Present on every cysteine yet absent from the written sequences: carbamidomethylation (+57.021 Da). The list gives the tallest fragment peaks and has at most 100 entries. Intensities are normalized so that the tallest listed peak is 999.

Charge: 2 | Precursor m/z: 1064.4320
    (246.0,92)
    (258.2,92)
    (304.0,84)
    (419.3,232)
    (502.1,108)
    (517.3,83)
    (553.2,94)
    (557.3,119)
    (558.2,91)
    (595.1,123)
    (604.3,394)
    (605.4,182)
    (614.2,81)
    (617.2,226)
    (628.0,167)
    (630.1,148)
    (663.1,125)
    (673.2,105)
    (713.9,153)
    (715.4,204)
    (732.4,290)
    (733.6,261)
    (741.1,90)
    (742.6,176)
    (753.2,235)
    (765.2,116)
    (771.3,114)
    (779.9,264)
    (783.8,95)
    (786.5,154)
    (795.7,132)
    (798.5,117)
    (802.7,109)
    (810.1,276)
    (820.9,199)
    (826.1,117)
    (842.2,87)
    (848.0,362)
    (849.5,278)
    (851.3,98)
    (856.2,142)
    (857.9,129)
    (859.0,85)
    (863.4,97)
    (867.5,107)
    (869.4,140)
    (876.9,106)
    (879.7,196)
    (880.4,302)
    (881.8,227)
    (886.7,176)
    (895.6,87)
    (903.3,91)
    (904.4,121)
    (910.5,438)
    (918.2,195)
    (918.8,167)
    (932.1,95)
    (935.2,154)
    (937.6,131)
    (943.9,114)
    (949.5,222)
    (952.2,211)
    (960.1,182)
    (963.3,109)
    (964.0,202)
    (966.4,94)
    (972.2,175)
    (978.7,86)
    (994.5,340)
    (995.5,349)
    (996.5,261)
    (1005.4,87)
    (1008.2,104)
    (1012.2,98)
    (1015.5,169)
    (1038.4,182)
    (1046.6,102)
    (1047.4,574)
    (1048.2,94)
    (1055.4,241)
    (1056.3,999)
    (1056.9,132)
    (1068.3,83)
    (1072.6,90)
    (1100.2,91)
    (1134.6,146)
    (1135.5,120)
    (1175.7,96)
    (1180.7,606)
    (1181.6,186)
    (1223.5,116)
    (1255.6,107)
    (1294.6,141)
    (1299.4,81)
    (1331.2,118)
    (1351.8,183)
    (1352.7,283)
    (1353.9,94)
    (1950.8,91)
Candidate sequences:
1. SDTDEDNGNGEDFQSELQK - 99%
Modifications: none | Monoisotopic mass: 2126.8512 Da | Precursor mass error: -0.8 ppm | Explained intensity: 25% | Bonds covered: 10 of 18 | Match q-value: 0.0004 | Protein match: E3 SUMO-protein ligase RanBP2 (RANBP2, P49792) | Taxon: Homo sapiens | Observed mass: 2126.849 Da
Interpreted peaks:
m/z 1056.3: prec-NH3^2+
m/z 1180.7: y10
m/z 604.3: y5
m/z 994.5: y8
m/z 732.4: y6
m/z 1055.4: prec-H2O^2+
m/z 419.3: b4
m/z 715.4: y6-NH3
m/z 1181.6: y10 isotope
m/z 605.4: y5 isotope
m/z 1294.6: y11
m/z 663.1: b6
m/z 258.2: y2-NH3
m/z 1005.4: b10
m/z 304.0: b3
m/z 517.3: y4

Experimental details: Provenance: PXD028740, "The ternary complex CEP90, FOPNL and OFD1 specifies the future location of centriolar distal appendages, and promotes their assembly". This one is from Homo sapiens. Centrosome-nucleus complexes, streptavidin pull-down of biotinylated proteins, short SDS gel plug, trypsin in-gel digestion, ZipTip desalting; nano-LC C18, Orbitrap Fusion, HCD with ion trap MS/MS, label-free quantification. Sample conditions: strain: HEK293 Flp-In T-REx; material: centrosome-nucleus complexes; extract: streptavidin pull-down (BioID). Protease used: trypsin. Fragmentation by CID; spectra measured on Orbitrap Fusion. Fragments were measured at unit resolution, so match them within 0.5 m/z.